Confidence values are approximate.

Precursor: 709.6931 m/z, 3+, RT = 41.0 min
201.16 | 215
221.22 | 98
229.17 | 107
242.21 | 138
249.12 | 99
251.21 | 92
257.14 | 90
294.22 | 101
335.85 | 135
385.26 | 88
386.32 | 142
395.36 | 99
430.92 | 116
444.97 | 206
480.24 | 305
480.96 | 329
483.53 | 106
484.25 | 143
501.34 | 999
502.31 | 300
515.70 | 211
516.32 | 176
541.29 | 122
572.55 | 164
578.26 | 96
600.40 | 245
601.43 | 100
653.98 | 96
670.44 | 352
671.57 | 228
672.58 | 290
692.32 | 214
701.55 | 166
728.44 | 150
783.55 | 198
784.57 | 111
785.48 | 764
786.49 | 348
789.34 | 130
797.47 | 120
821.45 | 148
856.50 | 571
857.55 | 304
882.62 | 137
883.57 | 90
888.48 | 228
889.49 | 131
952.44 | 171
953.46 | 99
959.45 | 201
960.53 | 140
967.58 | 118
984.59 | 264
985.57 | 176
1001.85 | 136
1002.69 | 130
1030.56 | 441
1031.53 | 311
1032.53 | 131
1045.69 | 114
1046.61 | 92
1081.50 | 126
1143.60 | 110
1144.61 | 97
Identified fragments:
501.34  y4
251.21  y4++
600.40  y5 +V
728.44  y6 +Q
785.48  y7 +G
856.50  y8 +A
984.59  y9 +Q
541.29  b4
789.34  b6 +TM[Oxidation]
888.48  b7 +V
959.45  b8 +A
480.24  b8++
1030.56  b9 +A
515.70  b9++
1143.60  b10 +L
572.55  b10++
967.58  y9-NH3
385.26  a3
502.31  y4 iso1
601.43  y5 iso1
786.49  y7 iso1
857.55  y8 iso1
889.49  b7 iso1
960.53  b8 iso1
985.57  y9 iso1
1031.53  b9 iso1
1144.61  b10 iso1
Candidates:
1. PEWQTM[Oxidation]VAALQAGQVPTQR	98%
Modifications: oxidation on M6
Elemental formula: C92H147N27O29S
Share of listed intensity explained: 56%
Backbone bonds with an ion: 11 of 18
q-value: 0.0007
Source protein: Endoglucanase F (celCCF, P37698)
Organism: Ruminiclostridium cellulolyticum

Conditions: Conditions of this sample: organism: Ruminiclostridium cellulolyticum + Desulfovibrio vulgaris + Methanospirillum hungatei + Methanosaeta concilii; strain: H10 + Hildenborough + JF-1 + GP6; material: cells (quad-culture cell pellet); medium: modified VM medium with 10 g/L cellulose. The proteins underwent trypsin digestion. The instrument in this experiment was LTQ Orbitrap Elite; ions were fragmented by HCD. MS2 resolution: low (0.5 m/z tolerance).